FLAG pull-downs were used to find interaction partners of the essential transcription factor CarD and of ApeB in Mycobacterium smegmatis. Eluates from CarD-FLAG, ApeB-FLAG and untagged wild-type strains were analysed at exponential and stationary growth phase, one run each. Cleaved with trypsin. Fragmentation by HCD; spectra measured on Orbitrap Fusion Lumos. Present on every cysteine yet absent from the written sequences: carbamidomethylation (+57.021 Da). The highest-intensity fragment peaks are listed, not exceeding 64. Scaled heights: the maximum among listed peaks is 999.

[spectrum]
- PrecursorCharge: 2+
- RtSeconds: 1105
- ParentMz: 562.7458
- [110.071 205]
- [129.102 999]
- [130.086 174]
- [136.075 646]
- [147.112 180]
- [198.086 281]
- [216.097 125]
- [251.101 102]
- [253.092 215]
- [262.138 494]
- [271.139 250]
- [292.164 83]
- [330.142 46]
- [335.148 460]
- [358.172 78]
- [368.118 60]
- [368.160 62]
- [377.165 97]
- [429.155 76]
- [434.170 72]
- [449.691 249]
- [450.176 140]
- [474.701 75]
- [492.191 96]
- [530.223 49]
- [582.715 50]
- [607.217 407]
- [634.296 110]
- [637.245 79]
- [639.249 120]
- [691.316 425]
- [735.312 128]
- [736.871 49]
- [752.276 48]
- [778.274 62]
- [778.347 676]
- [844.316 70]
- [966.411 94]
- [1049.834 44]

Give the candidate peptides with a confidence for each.
1. GTGMSGAIDCR 0.99

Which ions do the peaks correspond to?
| m/z | ion |
|---|---|
| 198.086 | b(3)-18 |
| 216.097 | b(3) |
| 335.148 | y(2) |
| 434.170 | b(5) |
| 450.176 | y(3) |
| 474.701 | y(9)-18^2+ |
| 634.296 | y(5) |
| 691.316 | y(6) |
| 778.347 | y(7) |
| 966.411 | y(9) |

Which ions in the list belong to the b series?
b3 and b5.